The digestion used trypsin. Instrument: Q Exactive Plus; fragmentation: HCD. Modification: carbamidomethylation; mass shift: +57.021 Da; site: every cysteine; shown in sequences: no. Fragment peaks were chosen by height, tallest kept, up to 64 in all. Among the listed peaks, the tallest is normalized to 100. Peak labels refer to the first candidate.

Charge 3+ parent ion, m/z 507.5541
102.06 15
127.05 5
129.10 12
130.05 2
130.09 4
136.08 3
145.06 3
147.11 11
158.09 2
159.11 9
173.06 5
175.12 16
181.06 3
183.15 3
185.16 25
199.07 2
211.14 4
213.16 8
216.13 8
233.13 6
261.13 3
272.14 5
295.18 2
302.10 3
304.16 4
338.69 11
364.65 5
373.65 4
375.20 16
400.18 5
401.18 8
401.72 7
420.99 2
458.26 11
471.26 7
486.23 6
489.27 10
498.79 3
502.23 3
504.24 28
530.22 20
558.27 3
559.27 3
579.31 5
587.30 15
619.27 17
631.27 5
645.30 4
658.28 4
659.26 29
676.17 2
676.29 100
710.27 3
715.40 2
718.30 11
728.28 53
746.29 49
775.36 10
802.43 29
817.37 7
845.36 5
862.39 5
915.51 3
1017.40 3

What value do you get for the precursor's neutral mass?
1519.640 Da, calculated as (m/z − 1.00728) × 3.

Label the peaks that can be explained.
m/z 175.12: y1 +R
m/z 304.16: y2 +E
m/z 375.20: y3 +A
m/z 504.24: y4 +E
m/z 619.27: y5 +D
m/z 676.29: y6 +G
m/z 775.36: y7 +V
m/z 862.39: y8 +S
m/z 272.14: b2 +RD
m/z 401.18: b3 +E
m/z 530.22: b4 +E
m/z 659.26: b5 +E
m/z 746.29: b6 +S
m/z 373.65: b6++
m/z 845.36: b7 +V
m/z 158.09: y1-NH3
m/z 486.23: y4-H2O
m/z 658.28: y6-H2O
m/z 728.28: b6-H2O
m/z 364.65: b6-H2O++
m/z 502.23: a4
m/z 631.27: a5
m/z 718.30: a6
m/z 817.37: a7
m/z 145.06: int. GD-CO
m/z 173.06: int. GD
m/z 302.10: int. GDE
m/z 102.06: Imm-E

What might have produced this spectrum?
  RDEEESVGDEAER, secure, 99%
Likely also present: VLSKPDVEK/2 at m/z 507.80, with y1 147.11, b2 213.16, y5 587.30, y6 715.40, y7 802.43, y8 915.51